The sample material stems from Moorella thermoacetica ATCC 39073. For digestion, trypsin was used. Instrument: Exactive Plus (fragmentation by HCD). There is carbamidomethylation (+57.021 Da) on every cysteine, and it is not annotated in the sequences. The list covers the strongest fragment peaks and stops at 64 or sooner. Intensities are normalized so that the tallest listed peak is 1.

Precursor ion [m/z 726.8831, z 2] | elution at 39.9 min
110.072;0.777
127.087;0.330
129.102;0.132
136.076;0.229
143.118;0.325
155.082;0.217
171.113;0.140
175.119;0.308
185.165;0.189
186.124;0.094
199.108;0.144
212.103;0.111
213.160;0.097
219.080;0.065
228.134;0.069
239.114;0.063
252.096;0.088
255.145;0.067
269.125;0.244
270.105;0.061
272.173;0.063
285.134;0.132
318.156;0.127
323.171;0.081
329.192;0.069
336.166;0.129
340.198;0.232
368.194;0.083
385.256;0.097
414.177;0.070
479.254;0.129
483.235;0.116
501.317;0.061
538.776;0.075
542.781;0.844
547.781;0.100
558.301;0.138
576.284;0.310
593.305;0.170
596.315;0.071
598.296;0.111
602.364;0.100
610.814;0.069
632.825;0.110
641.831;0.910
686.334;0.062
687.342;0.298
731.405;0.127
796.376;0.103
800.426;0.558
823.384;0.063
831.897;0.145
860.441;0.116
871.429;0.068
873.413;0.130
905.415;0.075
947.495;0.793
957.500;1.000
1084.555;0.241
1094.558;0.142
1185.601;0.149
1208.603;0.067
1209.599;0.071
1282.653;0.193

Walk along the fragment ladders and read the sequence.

The precursor, m/z 726.8831 with charge state 2+, has neutral mass 1451.752 Da.

y ions read from the C-terminal end; the starting point is water plus a proton (19.018):
y1 175.119: +156.101 = R
y2 272.173: +97.054 = P
y3 329.192: +57.019 = G
y5 558.301: +229.109 = tentatively Q + T, order unknown
y6 687.342: +129.041 = E
y7 800.426: +113.084 = L/I
y8 947.495: +147.069 = F
y9 1084.555: +137.060 = H
y10 1185.601: +101.046 = T
y11 1282.653: +97.052 = P
Last y ion to whole peptide (MH+): 170.11 = tentatively A + V, or G + L/I, order unknown

What the steps support is <gap 170.11>PTHFLE<gap 229.109>GPR; they leave the rest open. I and L are not distinguished.

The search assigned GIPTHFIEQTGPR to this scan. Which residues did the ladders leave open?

The gap of 170.11 is GI, calculated 170.106.
The gap of 229.109 is QT, calculated 229.106.
Calculated mass 1451.752 Da; observed 1451.752 Da.

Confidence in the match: very strong
Annotated peaks:
110.072,imm H
127.087,int(GP-CO)
143.118,a2+
155.082,int(GP)
171.113,b2+
175.119,y1+
199.108,int(PT)
239.114,int(TH)
255.145,y2-NH3+
272.173,y2+
285.134,int(HF)
318.156,int(PTH-H2O)
329.192,y3+
336.166,int(PTH)
483.235,int(PTHF)
542.781,y9++
558.301,y5+
593.305,y10++
596.315,int(PTHFI)
632.825,y11-H2O++
641.831,y11++
687.342,y6+
800.426,y7+
947.495,y8+
1084.555,y9+
1185.601,y10+
1282.653,y11+